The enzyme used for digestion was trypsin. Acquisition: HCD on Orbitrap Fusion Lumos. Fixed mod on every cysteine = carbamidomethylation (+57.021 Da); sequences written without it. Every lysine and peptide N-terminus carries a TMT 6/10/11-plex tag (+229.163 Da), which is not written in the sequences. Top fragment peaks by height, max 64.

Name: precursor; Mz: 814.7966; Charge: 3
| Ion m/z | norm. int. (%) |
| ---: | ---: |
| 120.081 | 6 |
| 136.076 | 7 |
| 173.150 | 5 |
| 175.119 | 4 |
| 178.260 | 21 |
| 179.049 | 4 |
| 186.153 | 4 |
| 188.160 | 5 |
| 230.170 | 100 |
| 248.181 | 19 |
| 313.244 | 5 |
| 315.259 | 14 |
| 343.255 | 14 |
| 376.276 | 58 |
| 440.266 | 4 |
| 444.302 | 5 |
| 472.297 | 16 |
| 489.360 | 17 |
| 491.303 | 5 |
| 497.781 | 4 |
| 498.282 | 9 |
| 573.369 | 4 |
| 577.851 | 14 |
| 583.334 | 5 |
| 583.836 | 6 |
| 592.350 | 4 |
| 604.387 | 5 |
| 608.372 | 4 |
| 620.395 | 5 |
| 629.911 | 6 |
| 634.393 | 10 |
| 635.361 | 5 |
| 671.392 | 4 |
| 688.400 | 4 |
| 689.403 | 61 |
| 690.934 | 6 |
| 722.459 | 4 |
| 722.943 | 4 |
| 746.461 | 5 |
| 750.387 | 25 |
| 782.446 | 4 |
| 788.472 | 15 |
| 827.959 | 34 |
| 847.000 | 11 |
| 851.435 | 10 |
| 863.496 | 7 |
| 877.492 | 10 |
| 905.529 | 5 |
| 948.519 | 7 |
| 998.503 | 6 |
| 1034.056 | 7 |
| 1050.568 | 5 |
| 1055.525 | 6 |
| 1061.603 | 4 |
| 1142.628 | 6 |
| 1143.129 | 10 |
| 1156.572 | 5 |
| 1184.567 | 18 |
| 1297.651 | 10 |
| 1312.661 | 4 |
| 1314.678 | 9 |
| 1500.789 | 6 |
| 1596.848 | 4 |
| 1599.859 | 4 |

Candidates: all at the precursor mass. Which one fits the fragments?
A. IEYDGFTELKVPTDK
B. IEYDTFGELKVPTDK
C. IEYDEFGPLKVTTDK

Option B: IEYDTFGELKVPTDK.

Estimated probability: 0.99
Fragment annotation: cleaved tag (230.170) | y4 (689.403) | y1 (376.276) | b10++ (827.959) | b4 (750.387) | b8 (1184.567) | b2 (472.297) | y5 (788.472) | a1 (315.259) | b1 (343.255) | y11++ (847.000) | b11++ (877.492) | b9 (1297.651) | b5 (851.435) | b14++ (1034.056) | immonium Y (136.076) | b7 (1055.525) | y7++ (629.911) | b6 (998.503) | immonium F (120.081) | y2 (491.303) | y14++ (1050.568) | a2 (444.302) | a8 (1156.572) | b3 (635.361) | y3 (592.350) | y9++ (722.943) | y6++ (573.369) | y4-H2O (671.392)